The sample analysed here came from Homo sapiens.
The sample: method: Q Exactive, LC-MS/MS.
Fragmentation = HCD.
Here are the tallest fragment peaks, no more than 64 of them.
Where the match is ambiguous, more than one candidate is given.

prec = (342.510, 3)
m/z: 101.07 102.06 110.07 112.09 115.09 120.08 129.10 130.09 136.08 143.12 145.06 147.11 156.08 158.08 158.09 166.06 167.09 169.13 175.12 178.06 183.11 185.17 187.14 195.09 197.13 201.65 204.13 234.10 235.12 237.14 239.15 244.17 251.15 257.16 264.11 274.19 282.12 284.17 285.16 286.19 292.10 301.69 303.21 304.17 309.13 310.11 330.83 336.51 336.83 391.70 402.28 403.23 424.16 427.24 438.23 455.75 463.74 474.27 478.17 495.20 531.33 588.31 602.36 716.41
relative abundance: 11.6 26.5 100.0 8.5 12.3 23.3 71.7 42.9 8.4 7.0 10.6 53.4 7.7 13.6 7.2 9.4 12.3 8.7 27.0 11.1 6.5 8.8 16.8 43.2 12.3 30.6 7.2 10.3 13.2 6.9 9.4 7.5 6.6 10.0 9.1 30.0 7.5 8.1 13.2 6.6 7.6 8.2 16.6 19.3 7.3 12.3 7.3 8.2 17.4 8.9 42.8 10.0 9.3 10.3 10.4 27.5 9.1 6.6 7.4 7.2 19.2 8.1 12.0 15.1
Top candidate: N(deam)GHNAEVRK
Match confidence: near certain
PTMs: deamidation on N1 | Formula: C41H68N16O15 | Theoretical neutral mass: 1024.5050 Da | Explained intensity: 66% | Protein: Heterogeneous nuclear ribonucleoproteins A2/B1 (HNRNPA2B1, P22626) | Precursor neutral mass: 1024.508 Da | Order not fixed by the main ion series: none
Fragment annotation:
102.06 imm. E
110.07 imm. H
112.09 imm. R-NH3
129.10 y1-H2O
130.09 y1-NH3
145.06 a2
147.11 y1
167.09 int. GH-CO
195.09 int. GH
201.65 y3++
257.16 y4-H2O++
282.12 a3
285.16 y7+++
286.19 y2-NH3
292.10 b3-H2O
301.69 y5++
303.21 y2
304.17 y8+++
309.13 int. GHN
310.11 b3
336.51 precursor-H2O+++
336.83 precursor-NH3+++
402.28 y3
424.16 b4
427.24 y7++
455.75 y8++
478.17 b5-NH3
495.20 b5
531.33 y4
602.36 y5
716.41 y6